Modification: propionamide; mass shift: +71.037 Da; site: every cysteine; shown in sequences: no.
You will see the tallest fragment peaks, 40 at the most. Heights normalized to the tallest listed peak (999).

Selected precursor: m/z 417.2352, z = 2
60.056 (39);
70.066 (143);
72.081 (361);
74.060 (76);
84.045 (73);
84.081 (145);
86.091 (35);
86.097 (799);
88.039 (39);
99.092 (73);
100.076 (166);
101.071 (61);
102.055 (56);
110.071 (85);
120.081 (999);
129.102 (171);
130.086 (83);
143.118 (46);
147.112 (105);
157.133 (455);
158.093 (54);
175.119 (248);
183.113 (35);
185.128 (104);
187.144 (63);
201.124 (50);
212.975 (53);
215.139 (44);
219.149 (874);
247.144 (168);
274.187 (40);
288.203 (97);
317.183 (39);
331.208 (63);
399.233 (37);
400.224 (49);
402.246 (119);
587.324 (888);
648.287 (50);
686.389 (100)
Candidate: FVGQAGVR 0.99
Modifications: none; Chemical formula: C37H60N12O10; Theoretical neutral mass: 832.4555 Da; Precursor mass error: +0.4 ppm; Share of listed intensity explained: 56%; Bond coverage: 6 of 7; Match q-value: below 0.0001; Source protein: Uromodulin (UMOD, P48733); Protein's organism: Bos taurus; Order not fixed by the main ion series: G3-Q4
Labelled peaks: immonium V at 72.081 | immonium Q-NH3 at 84.045 | immonium Q at 101.071 | immonium F at 120.081 | y1-NH3 at 158.093 | y1 at 175.119 | a2 at 219.149 | b2 at 247.144 | y2 at 274.187 | y3 at 331.208 | y4 at 402.246 | y6 at 587.324 | y7 at 686.389

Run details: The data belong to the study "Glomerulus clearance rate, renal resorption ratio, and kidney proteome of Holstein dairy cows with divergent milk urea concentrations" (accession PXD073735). Sample: Bos taurus. Conditions of this sample: strain: German Holstein; material: kidney cortex and medulla; medium: total mixed ration, 15% crude protein. Proteins were proteolysed with trypsin. Recorded on Q Exactive HF.